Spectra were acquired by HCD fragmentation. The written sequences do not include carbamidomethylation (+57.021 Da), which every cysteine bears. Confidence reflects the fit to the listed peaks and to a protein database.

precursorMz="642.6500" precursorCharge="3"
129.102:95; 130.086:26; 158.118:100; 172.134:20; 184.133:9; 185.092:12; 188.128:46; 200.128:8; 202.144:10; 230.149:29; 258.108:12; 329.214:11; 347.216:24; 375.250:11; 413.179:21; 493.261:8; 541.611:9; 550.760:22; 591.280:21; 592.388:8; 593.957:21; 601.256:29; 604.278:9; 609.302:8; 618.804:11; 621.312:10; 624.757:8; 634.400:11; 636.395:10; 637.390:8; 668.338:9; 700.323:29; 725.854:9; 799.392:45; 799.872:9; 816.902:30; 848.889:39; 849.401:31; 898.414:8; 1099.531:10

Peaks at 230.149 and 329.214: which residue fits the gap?
The interval measures 99.065 and matches valine (V), residue mass 99.068.

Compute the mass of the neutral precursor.
From (m/z − 1.00728) × 3 we get 1924.928 Da.

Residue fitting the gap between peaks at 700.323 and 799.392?
The gap amounts to 99.069; the matching residue is valine (V) at residue mass 99.068.

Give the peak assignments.
413.179 is y3 +HEQ, 601.256 is y5 +ST, 700.323 is y6 +V, 799.392 is y7 +V, 1099.531 is y10 +DGK, 618.804 is y11^2 +H, 668.338 is y12^2 +V, 725.854 is y13^2 +D, 848.889 is y15^2 +VM[Oxidation], 230.149 is b2 +TK, 329.214 is b3 +V, 591.280 is b5 +M[Oxidation]D, 258.108 is y2-18, 816.902 is b15-18^2, 621.312 is parent-64^3

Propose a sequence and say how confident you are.
TKVM[Oxidation]DVHDGKVVSTHEQ (confidence 99%)

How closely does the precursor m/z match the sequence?
The calculated m/z is 642.6510, so the error is -1.6 ppm.

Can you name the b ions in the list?
b2, b3 and b5.